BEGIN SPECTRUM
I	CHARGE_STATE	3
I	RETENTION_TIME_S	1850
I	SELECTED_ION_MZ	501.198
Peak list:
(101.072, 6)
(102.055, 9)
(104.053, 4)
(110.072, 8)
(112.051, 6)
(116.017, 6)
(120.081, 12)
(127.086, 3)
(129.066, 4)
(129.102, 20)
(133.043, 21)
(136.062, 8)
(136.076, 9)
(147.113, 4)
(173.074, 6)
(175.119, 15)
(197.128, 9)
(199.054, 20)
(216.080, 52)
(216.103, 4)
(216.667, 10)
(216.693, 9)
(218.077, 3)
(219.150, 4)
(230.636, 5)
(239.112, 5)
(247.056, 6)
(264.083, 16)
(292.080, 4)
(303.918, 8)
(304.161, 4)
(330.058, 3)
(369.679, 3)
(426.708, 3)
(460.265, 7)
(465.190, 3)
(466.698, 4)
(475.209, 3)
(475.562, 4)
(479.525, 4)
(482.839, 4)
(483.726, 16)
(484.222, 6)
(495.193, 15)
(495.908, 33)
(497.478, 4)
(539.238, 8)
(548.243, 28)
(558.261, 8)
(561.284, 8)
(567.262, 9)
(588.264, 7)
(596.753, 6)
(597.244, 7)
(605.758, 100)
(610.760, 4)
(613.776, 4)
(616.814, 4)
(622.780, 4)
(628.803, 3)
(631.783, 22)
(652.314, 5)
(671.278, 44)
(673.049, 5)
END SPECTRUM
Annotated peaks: y9++ 605.758, y10++ 671.278, y8++ 548.243, a1 133.043, a2 264.083, y7++ 483.726, y1 175.119, parent-H2O+++ 495.193, Imm-Y 136.076, Imm-E 102.055, y4-NH3 558.261, y8-H2O++ 539.238, y9-NH3++ 597.244, y3 460.265, y9-H2O++ 596.753, y3++ 230.636, b2 292.080, Imm-M 104.053, y2 304.161, y5++ 369.679, y7-NH3++ 475.209, y6++ 426.708
Candidates:
1. C(cam)MDENNYDRER: very high
Elemental formula: C57H88N20O24S2 | Calculated monoisotopic mass: 1500.5722 Da | Matched intensity: 49% | Backbone bonds with an ion: 9 of 10 | Taxon: Mus musculus | Order not fixed by the main ion series: Y7-D8

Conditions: Taxon: Mus musculus. Recorded for this sample: genotype: wild type; health: healthy. enzyme=trypsin. Acquisition: HCD on Q Exactive HF-X.